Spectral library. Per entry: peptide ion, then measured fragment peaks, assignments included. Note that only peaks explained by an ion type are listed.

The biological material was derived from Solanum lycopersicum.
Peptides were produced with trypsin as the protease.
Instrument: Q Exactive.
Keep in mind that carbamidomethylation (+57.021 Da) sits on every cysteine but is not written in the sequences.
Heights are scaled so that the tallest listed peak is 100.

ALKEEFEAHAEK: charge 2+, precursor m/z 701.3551
m/z 110.072 (I 5) (imm(H));
m/z 120.081 (I 4) (imm(F));
m/z 129.103 (I 100) (y1-18);
m/z 147.112 (I 15) (y1);
m/z 157.134 (I 19) (a2);
m/z 185.129 (I 4) (b2);
m/z 209.104 (I 3) (internal-AH);
m/z 258.146 (I 4) (y2-18);
m/z 347.193 (I 11) (y3);
m/z 442.266 (I 4) (b4);
m/z 484.254 (I 12) (y4);
m/z 555.291 (I 14) (y5);
m/z 600.788 (I 4) (y10-17^2);
m/z 609.295 (I 36) (y10^2);
m/z 684.337 (I 12) (y6);
m/z 831.399 (I 18) (y7);
m/z 942.429 (I 7) (y8-18);
m/z 960.440 (I 26) (y8);
m/z 1071.468 (I 12) (y9-18);
m/z 1089.485 (I 42) (y9);
m/z 1217.577 (I 11) (y10)
Conf.: firm, 99%

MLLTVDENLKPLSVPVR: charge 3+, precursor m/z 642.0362
m/z 169.134 (I 4) (internal-VP-28);
m/z 173.130 (I 8) (internal-TV-28);
m/z 175.119 (I 6) (y1);
m/z 183.113 (I 6) (internal-TV-18);
m/z 187.144 (I 10) (internal-LT-28);
m/z 197.129 (I 6) (internal-VP);
m/z 200.139 (I 12) (internal-NL-28);
m/z 201.123 (I 5) (internal-TV);
m/z 215.139 (I 13) (internal-LT);
m/z 217.137 (I 89) (a2);
m/z 228.134 (I 4) (internal-NL);
m/z 244.093 (I 4) (internal-EN);
m/z 245.077 (I 4) (internal-DE);
m/z 245.132 (I 38) (b2);
m/z 316.151 (I 2) (internal-TVD);
m/z 354.214 (I 4) (y3-17);
m/z 359.120 (I 10) (internal-DEN);
m/z 371.241 (I 14) (y3);
m/z 448.289 (I 3) (y8^2);
m/z 472.203 (I 3) (internal-DENL);
m/z 557.340 (I 7) (y5);
m/z 626.378 (I 6) (y11^2);
m/z 670.431 (I 4) (y6);
m/z 683.892 (I 11) (y12^2);
m/z 684.385 (I 8) (b12^2);
m/z 733.424 (I 12) (y13^2);
m/z 767.478 (I 100) (y7);
m/z 783.944 (I 22) (y14^2);
m/z 840.487 (I 26) (y15^2);
m/z 895.573 (I 24) (y8);
m/z 897.030 (I 2) (y16^2);
m/z 1008.655 (I 8) (y9);
m/z 1122.712 (I 6) (y10);
m/z 1251.745 (I 4) (y11);
m/z 1366.766 (I 10) (y12)
Conf.: firm, 99%

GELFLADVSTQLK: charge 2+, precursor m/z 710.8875
m/z 120.081 (I 39) (imm(F));
m/z 129.103 (I 12) (y1-18);
m/z 130.086 (I 7) (y1-17);
m/z 147.113 (I 7) (y1);
m/z 159.077 (I 13) (a2);
m/z 187.071 (I 62) (b2);
m/z 187.107 (I 2) (internal-VS);
m/z 215.103 (I 3) (internal-DV);
m/z 215.139 (I 7) (internal-EL-28);
m/z 230.114 (I 4) (internal-TQ);
m/z 233.165 (I 35) (internal-LF-28);
m/z 242.150 (I 2) (internal-QL);
m/z 243.136 (I 7) (internal-EL);
m/z 260.197 (I 4) (y2);
m/z 261.160 (I 36) (internal-LF);
m/z 272.159 (I 13) (a3);
m/z 286.140 (I 4) (internal-ADV);
m/z 299.136 (I 3) (internal-STQ-18);
m/z 300.156 (I 84) (b3);
m/z 317.145 (I 4) (internal-STQ);
m/z 370.246 (I 4) (y3-18);
m/z 371.230 (I 9) (y3-17);
m/z 388.257 (I 9) (y3);
m/z 419.228 (I 16) (a4);
m/z 430.230 (I 4) (internal-STQL);
m/z 447.226 (I 16) (b4);
m/z 489.304 (I 14) (y4);
m/z 576.335 (I 29) (y5);
m/z 675.404 (I 28) (y6);
m/z 790.431 (I 47) (y7);
m/z 861.468 (I 100) (y8);
m/z 974.552 (I 77) (y9);
m/z 1121.621 (I 34) (y10)
Conf.: firm, 99%

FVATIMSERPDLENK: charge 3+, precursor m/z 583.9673
m/z 120.081 (I 100) (imm(F));
m/z 129.102 (I 41) (y1-18);
m/z 130.087 (I 8) (y1-17);
m/z 145.097 (I 15) (internal-AT-28);
m/z 147.113 (I 25) (y1);
m/z 155.082 (I 4) (internal-AT-18);
m/z 173.092 (I 5) (internal-AT);
m/z 187.144 (I 6) (internal-TI-28);
m/z 201.123 (I 18) (internal-DL-28);
m/z 215.140 (I 9) (internal-TI);
m/z 219.150 (I 49) (a2);
m/z 229.118 (I 4) (internal-DL);
m/z 244.131 (I 5) (y2-17);
m/z 247.144 (I 9) (b2);
m/z 261.156 (I 8) (y2);
m/z 666.326 (I 7) (y11^2);
m/z 716.850 (I 5) (y12^2);
m/z 752.370 (I 13) (y13^2);
m/z 1087.539 (I 9) (y9);
m/z 1218.580 (I 8) (y10)
Conf.: firm, 99%

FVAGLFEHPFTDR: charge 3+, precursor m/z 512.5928
m/z 110.072 (I 29) (imm(H));
m/z 120.081 (I 100) (imm(F));
m/z 143.118 (I 3) (internal-VA-28);
m/z 171.112 (I 2) (internal-VA);
m/z 175.119 (I 16) (y1);
m/z 219.149 (I 49) (a2);
m/z 228.133 (I 2) (internal-VAG);
m/z 242.150 (I 8) (internal-AGL);
m/z 247.144 (I 9) (b2);
m/z 267.111 (I 2) (internal-EH);
m/z 277.117 (I 2) (internal-FE);
m/z 318.182 (I 2) (b3);
m/z 377.686 (I 3) (y6-18^2);
m/z 386.689 (I 6) (y6^2);
m/z 414.178 (I 5) (internal-FEH);
m/z 524.747 (I 2) (y8^2);
m/z 538.263 (I 3) (y4);
m/z 609.799 (I 2) (y10^2);
m/z 635.314 (I 57) (y5);
m/z 645.320 (I 9) (y11^2);
m/z 694.850 (I 2) (y12^2);
m/z 772.375 (I 19) (y6);
m/z 883.409 (I 2) (y7-18);
m/z 901.419 (I 14) (y7);
m/z 1048.483 (I 12) (y8)
Conf.: firm, 99%

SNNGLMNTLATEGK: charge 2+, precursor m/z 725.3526
m/z 129.102 (I 26) (y1-18);
m/z 147.113 (I 20) (y1);
m/z 172.072 (I 11) (internal-NG);
m/z 185.056 (I 23) (b2-17);
m/z 186.123 (I 9) (y2-18);
m/z 202.082 (I 73) (b2);
m/z 204.134 (I 35) (y2);
m/z 285.155 (I 16) (internal-NGL);
m/z 286.114 (I 7) (internal-NNG);
m/z 299.099 (I 10) (b3-17);
m/z 315.167 (I 21) (y3-18);
m/z 333.176 (I 20) (y3);
m/z 356.122 (I 20) (b4-17);
m/z 373.147 (I 21) (b4);
m/z 434.224 (I 42) (y4);
m/z 469.205 (I 9) (b5-17);
m/z 505.261 (I 52) (y5);
m/z 618.348 (I 20) (y6);
m/z 719.394 (I 26) (y7);
m/z 816.414 (I 8) (y8-17);
m/z 833.433 (I 55) (y8);
m/z 946.468 (I 8) (y9-18);
m/z 964.474 (I 100) (y9);
m/z 1077.560 (I 9) (y10);
m/z 1134.592 (I 19) (y11);
m/z 1248.617 (I 10) (y12)
Conf.: firm, 99%